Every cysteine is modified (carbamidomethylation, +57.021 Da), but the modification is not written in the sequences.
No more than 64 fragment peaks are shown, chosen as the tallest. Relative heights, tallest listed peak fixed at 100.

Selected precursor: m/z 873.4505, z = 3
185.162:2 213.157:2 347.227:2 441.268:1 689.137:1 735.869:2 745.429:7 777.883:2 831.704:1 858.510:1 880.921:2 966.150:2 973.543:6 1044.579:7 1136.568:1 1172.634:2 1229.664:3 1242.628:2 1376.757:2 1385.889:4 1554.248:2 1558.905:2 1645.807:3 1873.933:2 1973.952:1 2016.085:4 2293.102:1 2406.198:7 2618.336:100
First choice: IVLDLSKDEDNFGQADLPMAVLSK (probable)
Monoisotopic mass: 2617.3309 Da; Precursor error: -0.5 ppm; Intensity explained: 87%; Cleavages seen: 11 of 23; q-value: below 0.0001; Source protein: Exosome complex component Rrp41 (rrp41, A0A1R4A5I2); Position in protein: 170-193; Protein's organism: Cuniculiplasma divulgatum; Residues the ladder does not order: I1-V2, L5-N11, P18-V21, L22-K24
Interpreted peaks: 347.227: y(3) +LSK, 745.429: y(7), 858.510: y(8) +L, 973.543: y(9) +D, 1044.579: y(10) +A, 1172.634: y(11) +Q, 1229.664: y(12) +G, 2293.102: y(21), 2406.198: y(22) +L, 213.157: b(2) +IV, 441.268: b(4) +LD, 1242.628: b(11), 1645.807: b(15), 880.921: b(16)^2+ +D, 1873.933: b(17) +L, 1136.568: b(21)^2+, 185.162: a(2), 2618.336: precursor

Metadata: Sampled organism(s): Cuniculiplasma divulgatum. Conditions of this sample: strain: S5 (JCM 30642T); material: cells; medium: modified DSMZ medium 88. Cleaved with trypsin.